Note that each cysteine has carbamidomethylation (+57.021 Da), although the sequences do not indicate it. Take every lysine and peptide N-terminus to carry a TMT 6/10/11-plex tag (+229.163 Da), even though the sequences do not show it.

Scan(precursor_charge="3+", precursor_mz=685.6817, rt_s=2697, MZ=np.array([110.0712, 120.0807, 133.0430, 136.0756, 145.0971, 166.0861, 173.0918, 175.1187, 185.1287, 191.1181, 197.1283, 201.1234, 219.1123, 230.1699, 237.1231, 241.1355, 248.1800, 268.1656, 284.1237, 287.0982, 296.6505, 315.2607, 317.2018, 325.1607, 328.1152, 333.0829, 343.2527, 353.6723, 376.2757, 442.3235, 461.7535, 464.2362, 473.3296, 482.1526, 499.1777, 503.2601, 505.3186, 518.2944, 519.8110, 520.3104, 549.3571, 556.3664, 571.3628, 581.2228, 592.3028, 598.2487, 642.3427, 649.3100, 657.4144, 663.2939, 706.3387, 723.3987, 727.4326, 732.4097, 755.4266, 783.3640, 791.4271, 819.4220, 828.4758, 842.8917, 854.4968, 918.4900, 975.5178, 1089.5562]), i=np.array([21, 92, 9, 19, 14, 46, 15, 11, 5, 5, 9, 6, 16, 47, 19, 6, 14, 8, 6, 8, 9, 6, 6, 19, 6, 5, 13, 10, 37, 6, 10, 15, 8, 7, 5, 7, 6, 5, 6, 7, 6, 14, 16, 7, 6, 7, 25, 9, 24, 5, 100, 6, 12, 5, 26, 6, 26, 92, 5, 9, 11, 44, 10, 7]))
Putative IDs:
- SM[Oxidation]QGGLVGNDETVALTAF - high, 99%
Formula: C85[13C]4H144N21[15N]O31S | Calculated monoisotopic mass: 2054.0193 Da | Precursor error: +1.9 ppm | Specificity: one end was not made by the enzyme | Order not fixed by the main ion series: Q3-G5, D10-T16
Identified fragments: 166.0861 y1 | 237.1231 y2 | 317.2018 b1 | 464.2362 b2 | 706.3387 b5 | 819.4220 b6 | 918.4900 b7 | 975.5178 b8 | 1089.5562 b9 | 219.1123 y2-H2O | 642.3427 b5-CH4SO | 755.4266 b6-CH4SO | 854.4968 b7-CH4SO | 791.4271 a6 | 145.0971 TA-CO internal | 173.0918 TA internal | 185.1287 AL internal | 201.1234 TV internal | 287.0982 GND internal | 120.0807 imm. F | 230.1699 whole tag

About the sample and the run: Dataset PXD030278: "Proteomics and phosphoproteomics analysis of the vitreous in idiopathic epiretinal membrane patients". The sample was prepared from Homo sapiens. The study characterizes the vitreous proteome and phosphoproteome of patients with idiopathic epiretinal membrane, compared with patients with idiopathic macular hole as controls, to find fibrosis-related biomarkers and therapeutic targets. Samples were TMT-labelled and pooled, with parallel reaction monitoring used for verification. Recorded for this sample: material: vitreous humor. Digested with trypsin. For these measurements the instrument was Orbitrap Exploris 480 and fragmentation was done by HCD.